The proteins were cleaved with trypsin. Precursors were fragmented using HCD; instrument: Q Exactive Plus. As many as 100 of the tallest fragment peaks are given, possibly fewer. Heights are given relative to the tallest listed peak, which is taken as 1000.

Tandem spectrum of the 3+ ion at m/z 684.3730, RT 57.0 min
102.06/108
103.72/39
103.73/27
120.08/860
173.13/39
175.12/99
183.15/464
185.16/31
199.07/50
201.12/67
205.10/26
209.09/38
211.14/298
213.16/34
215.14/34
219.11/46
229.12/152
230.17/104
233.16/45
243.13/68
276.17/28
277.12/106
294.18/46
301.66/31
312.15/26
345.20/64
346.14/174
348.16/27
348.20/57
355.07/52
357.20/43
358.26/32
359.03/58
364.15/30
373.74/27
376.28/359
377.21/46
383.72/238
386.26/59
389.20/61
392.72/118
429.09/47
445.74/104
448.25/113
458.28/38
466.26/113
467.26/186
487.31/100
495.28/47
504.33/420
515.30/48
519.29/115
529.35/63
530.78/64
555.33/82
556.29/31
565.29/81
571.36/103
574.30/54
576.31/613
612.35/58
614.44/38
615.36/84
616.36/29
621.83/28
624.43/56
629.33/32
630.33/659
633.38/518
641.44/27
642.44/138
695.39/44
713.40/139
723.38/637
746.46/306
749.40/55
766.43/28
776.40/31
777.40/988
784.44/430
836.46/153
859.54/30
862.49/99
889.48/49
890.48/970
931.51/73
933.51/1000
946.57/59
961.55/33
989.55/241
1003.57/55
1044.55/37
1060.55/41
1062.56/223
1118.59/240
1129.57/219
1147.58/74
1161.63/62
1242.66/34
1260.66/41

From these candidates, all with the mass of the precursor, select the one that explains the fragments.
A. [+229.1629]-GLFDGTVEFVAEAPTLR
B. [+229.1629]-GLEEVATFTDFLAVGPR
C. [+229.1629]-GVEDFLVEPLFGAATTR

Selected: C, [+229.1629]-GVEDFLVEPLFGAATTR.

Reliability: firm, 99%
Assigned peaks: 102.06: E immonium, 120.08: F immonium, 175.12: y1, 183.15: PL-28 internal, 185.16: LV-28 internal, 201.12: VE-28 internal, 205.10: FG internal, 211.14: PL internal, 213.16: LV internal, 229.12: VE internal, 230.17: whole tag, 276.17: y2, 358.26: a2, 377.21: y3, 386.26: b2, 448.25: y4, 467.26: y9^2, 487.31: a3, 515.30: b3, 519.29: y5, 576.31: y6, 630.33: b4, 723.38: y7, 749.40: a5, 777.40: b5, 836.46: y8, 862.49: a6, 890.48: b6, 933.51: y9, 961.55: a7, 989.55: b7, 1044.55: y10-18, 1062.56: y10, 1118.59: b8, 1161.63: y11